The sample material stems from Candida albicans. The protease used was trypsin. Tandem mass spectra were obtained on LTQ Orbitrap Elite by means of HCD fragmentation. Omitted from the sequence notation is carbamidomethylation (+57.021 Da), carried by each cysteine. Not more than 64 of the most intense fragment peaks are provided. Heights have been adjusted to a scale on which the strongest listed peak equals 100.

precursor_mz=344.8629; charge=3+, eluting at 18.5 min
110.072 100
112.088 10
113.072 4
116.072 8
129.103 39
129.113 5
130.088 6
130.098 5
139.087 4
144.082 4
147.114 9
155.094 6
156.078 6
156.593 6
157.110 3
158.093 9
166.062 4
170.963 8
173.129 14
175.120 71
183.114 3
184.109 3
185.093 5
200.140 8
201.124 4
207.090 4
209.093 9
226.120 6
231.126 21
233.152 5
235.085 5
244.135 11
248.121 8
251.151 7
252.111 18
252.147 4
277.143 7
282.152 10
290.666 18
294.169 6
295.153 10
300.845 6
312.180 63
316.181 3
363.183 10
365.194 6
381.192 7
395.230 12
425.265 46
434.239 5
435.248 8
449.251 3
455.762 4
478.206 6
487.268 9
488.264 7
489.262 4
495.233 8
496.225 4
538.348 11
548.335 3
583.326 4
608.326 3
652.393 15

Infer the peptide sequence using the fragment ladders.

The neutral mass of the precursor (m/z 344.8629, 3+) is 1031.567 Da.

y ladder, starting at 19.018 for water plus a proton, read from the C-terminus:
y1 175.120: +156.102 = R
y2 312.180: +137.060 = H
y3 425.265: +113.085 = L/I
y4 538.348: +113.083 = L/I
y5 652.393: +114.045 = N
Step from the last y ion to MH+: 380.18 = a stretch that the mass alone does not identify

Reading from the N-terminal end, the b series starts at a proton (1.007):
b? 381.192: +380.185 = a stretch that the mass alone does not identify
b? 495.233: +114.041 = N

That gives <gap 380.185>NLLHR; these steps do not settle the rest. L is written for L/I.

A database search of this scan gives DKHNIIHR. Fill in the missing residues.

380.185 = DKH (calculated 380.181)
Calculated mass 1031.562 Da; observed 1031.567 Da.

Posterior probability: 0.99
Annotated peaks:
ion	m/z
imm H	110.072
imm R-NH3	112.088
imm R	129.113
y2 2+	156.593
y1-H2O	157.110
y1-NH3	158.093
y1	175.120
b2-H2O	226.120
b4 2+	248.121
internal IH	251.151
internal HN	252.111
y2-H2O	294.169
y2-NH3	295.153
y2	312.180
b3-H2O	363.183
internal HNI	365.194
b3	381.192
y6 2+	395.230
y3	425.265
b4-NH3	478.206
b4	495.233
y4	538.348
y5	652.393